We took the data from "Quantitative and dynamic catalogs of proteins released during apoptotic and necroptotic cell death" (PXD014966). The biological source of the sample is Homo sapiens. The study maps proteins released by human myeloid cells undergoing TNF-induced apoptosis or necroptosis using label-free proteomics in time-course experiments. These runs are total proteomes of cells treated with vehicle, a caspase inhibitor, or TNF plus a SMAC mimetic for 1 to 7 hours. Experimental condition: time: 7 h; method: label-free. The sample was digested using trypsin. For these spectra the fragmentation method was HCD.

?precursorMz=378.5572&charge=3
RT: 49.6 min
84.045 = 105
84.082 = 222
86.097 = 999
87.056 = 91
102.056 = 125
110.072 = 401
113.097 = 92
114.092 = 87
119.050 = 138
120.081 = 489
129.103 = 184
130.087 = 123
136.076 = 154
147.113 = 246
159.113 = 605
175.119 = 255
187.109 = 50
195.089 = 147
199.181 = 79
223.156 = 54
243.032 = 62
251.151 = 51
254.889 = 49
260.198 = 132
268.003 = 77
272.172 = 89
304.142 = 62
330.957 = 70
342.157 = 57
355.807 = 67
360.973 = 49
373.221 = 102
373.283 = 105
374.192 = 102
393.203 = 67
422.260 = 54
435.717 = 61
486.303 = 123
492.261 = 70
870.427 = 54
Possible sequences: {"KFENEIILK": "90%"}
Cleavages seen: 3 of 8
Source protein: Dedicator of cytokinesis protein 2 (DOCK2, Q92608)
Neutral mass: 1132.650 Da
Fragment ions:
84.045 = 105 <imm(E-H2O)>
84.082 = 222 <imm(K-NH3)>
86.097 = 999 <imm(L/I)>
87.056 = 91 <imm(N)>
102.056 = 125 <imm(E)>
110.072 = 401 <none>
113.097 = 92 <none>
114.092 = 87 <none>
119.050 = 138 <none>
120.081 = 489 <imm(F)>
129.103 = 184 <y1-H2O>
130.087 = 123 <y1-NH3>
136.076 = 154 <none>
147.113 = 246 <y1>
159.113 = 605 <none>
175.119 = 255 <none>
187.109 = 50 <none>
195.089 = 147 <none>
199.181 = 79 <none>
223.156 = 54 <none>
243.032 = 62 <none>
251.151 = 51 <none>
254.889 = 49 <none>
260.198 = 132 <y2>
268.003 = 77 <none>
272.172 = 89 <none>
304.142 = 62 <none>
330.957 = 70 <none>
342.157 = 57 <none>
355.807 = 67 <none>
360.973 = 49 <none>
373.221 = 102 <none>
373.283 = 105 <y3>
374.192 = 102 <none>
393.203 = 67 <none>
422.260 = 54 <none>
435.717 = 61 <none>
486.303 = 123 <none>
492.261 = 70 <none>
870.427 = 54 <none>